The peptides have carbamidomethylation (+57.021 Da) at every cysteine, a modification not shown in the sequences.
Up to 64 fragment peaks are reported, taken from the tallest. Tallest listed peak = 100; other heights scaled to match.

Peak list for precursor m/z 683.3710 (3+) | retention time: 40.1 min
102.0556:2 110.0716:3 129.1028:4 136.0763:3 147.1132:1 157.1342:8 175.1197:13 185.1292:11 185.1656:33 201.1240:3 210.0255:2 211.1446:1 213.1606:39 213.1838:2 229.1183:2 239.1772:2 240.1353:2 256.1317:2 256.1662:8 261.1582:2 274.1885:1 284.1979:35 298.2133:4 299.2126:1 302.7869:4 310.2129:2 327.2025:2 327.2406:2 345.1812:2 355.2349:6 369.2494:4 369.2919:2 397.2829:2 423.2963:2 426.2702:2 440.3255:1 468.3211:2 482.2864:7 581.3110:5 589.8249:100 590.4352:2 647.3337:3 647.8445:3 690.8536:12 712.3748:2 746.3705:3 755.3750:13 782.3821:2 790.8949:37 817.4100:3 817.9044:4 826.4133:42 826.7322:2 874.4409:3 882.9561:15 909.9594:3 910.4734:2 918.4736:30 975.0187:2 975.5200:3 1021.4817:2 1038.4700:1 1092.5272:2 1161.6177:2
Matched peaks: 175.1197 y1 | 482.2864 y4 | 712.3748 y6 | 589.8249 y10++ | 647.3337 y11++ | 690.8536 y12++ | 755.3750 y13++ | 790.8949 y14++ | 826.4133 y15++ | 882.9561 y16++ | 918.4736 y17++ | 975.0187 y18++ | 213.1606 b2 | 284.1979 b3 | 397.2829 b4 | 468.3211 b5 | 1161.6177 y10-NH3 | 581.3110 y10-NH3++ | 746.3705 y13-H2O++ | 782.3821 y14-NH3++ | 817.4100 y15-H2O++ | 817.9044 y15-NH3++ | 874.4409 y16-NH3++ | 909.9594 y17-NH3++ | 185.1656 a2 | 440.3255 a5 | 157.1342 internal LA-CO | 185.1292 internal LA | 256.1662 internal ALA | 298.2133 internal LAL | 327.2025 internal ALAA | 369.2494 internal LALA | 102.0556 E immonium | 110.0716 H immonium | 975.5200 y18++ M+1
What it could be:
1. VLALAAESDPNVRTEGHLR [very high]
PTMs: none | Elemental formula: C87H146N28O29 | Error: +4.9 ppm | Explained intensity: 88% | Backbone bonds with an ion: 12 of 18 | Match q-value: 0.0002 | Neutral mass: 2047.091 Da | Residues whose order the peaks leave open: P10-R13, T14-E15, G16-L18

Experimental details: Species listed for the study: Mus musculus and Rattus norvegicus. Digestion: trypsin. The fragmentation method was HCD.